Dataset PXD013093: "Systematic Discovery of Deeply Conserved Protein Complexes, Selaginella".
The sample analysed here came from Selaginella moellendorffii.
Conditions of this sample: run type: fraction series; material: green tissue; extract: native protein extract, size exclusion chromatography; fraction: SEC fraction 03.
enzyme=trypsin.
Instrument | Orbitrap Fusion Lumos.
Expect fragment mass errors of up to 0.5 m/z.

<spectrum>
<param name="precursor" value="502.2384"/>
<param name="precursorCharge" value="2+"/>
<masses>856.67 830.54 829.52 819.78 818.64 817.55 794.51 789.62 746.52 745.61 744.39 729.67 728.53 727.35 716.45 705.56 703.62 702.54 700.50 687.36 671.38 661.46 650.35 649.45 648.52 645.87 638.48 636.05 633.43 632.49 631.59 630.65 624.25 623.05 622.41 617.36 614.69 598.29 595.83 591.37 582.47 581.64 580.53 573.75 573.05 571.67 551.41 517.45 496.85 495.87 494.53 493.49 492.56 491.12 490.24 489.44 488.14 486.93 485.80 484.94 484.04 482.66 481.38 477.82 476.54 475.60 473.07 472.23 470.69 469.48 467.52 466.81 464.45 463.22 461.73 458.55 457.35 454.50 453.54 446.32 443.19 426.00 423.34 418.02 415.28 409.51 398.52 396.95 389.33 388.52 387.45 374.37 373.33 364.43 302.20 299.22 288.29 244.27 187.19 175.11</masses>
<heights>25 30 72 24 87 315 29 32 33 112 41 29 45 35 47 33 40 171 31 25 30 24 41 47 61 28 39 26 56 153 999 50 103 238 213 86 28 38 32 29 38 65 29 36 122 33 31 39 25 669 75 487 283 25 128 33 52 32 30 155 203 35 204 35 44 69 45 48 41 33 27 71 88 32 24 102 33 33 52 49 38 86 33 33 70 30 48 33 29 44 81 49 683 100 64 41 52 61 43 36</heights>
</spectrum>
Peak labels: y2 +LR = 288.29 | y3 +V = 387.45 | y5 +DE = 631.59 | y6 +A = 702.54 | y7 +D = 817.55 | b2 +DA = 187.19 | b3 +D = 302.20 | b4 +A = 373.33 | b6 +DE = 617.36 | b7 +V = 716.45 | b8 +L = 829.52 | precursor-H2O++ = 493.49 | b4 isotope = 374.37 | y5 isotope = 632.49 | y6 isotope = 703.62 | y7 isotope = 818.64 | b8 isotope = 830.54
Assignment: DADADEVLR (0.99)
Modified residues: none | Backbone bonds with an ion: 6 of 8 | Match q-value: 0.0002 | Neutral mass: 1002.462 Da | Order taken from the database: D1-A2, D5-E6